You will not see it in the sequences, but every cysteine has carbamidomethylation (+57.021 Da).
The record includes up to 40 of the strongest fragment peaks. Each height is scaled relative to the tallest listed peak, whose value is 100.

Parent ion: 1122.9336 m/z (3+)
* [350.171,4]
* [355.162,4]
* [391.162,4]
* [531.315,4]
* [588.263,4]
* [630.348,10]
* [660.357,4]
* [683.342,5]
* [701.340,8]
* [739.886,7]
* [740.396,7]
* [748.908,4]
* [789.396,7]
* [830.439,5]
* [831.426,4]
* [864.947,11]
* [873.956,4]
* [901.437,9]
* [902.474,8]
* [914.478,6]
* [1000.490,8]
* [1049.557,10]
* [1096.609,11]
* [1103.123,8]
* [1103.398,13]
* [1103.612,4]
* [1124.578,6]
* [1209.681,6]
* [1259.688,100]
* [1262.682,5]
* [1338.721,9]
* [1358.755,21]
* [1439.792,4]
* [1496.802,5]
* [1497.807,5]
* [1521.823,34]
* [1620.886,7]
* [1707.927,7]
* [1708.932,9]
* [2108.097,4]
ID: GDTVSGALKPAVLETGYSVYVPLFIEEGDVLK, 0.99
Mods: none | Chemical formula: C155H244N34O49 | Explained intensity: 84% | Bonds covered: 18 of 31 | Taxon: Myxococcus xanthus | Precursor neutral mass: 3365.779 Da | Stretches of unproven order: G1-V4, S5-A7, K9-V12, P22-L23, G28-K32
Fragment assignments:
* [350.171,4] "int YSV"
* [355.162,4] "b_4-18"
* [391.162,4] "unassigned"
* [531.315,4] "y_5"
* [588.263,4] "b_7"
* [630.348,10] "y_11^2+"
* [660.357,4] "y_6"
* [683.342,5] "b_8-18"
* [701.340,8] "b_8"
* [739.886,7] "b_16-18^2+"
* [740.396,7] "b_16-17^2+"
* [748.908,4] "b_16^2+"
* [789.396,7] "y_7"
* [830.439,5] "b_17^2+"
* [831.426,4] "unassigned"
* [864.947,11] "b_18-18^2+"
* [873.956,4] "b_18^2+"
* [901.437,9] "unassigned"
* [902.474,8] "y_8"
* [914.478,6] "b_19-18^2+"
* [1000.490,8] "unassigned"
* [1049.557,10] "y_9"
* [1096.609,11] "b_12"
* [1103.123,8] "unassigned"
* [1103.398,13] "unassigned"
* [1103.612,4] "unassigned"
* [1124.578,6] "unassigned"
* [1209.681,6] "b_13"
* [1259.688,100] "y_11"
* [1262.682,5] "unassigned"
* [1338.721,9] "b_14"
* [1358.755,21] "y_12"
* [1439.792,4] "b_15"
* [1496.802,5] "b_16"
* [1497.807,5] "y_28^2+"
* [1521.823,34] "y_13"
* [1620.886,7] "y_14"
* [1707.927,7] "y_15"
* [1708.932,9] "y_15 isotope"
* [2108.097,4] "b_21"

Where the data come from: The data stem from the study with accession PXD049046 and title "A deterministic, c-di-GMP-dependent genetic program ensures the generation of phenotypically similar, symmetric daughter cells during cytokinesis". Origin (species): Myxococcus xanthus. The sample: material: cells; treatment: biotin 100 µM and cephalexin 35 µg/ml; time: 4 h; medium: 1% CTT liquid medium; extract: streptavidin enrichment of biotinylated proteins, on-bead tryptic digest. The sample was digested using trypsin. Measured on Orbitrap Exploris 480 (HCD).